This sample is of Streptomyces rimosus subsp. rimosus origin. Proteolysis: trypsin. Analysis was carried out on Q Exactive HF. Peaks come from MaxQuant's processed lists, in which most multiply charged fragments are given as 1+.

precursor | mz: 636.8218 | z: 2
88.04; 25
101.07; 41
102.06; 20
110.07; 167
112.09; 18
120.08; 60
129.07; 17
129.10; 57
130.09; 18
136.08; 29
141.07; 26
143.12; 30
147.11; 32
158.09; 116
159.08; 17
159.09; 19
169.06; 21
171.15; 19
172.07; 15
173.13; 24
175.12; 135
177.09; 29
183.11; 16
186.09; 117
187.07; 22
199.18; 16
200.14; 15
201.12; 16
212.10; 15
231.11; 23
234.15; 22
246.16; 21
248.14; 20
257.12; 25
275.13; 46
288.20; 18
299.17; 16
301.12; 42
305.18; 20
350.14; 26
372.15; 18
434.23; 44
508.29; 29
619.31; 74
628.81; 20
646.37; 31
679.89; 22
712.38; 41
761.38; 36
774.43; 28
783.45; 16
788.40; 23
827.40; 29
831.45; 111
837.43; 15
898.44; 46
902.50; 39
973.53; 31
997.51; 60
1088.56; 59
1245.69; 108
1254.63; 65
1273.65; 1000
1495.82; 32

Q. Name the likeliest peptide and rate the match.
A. {"QFVADASHELR": "99%"}

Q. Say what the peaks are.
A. immonium H at 110.07, y1 at 175.12, y1-NH3 at 158.09, immonium F at 120.08, y9 at 997.51, y8 at 898.44, y6 at 712.38, a1 at 101.07, y7 at 827.40, immonium D at 88.04, a2 at 248.14, immonium E at 102.06, immonium R-NH3 at 112.09, y2 at 288.20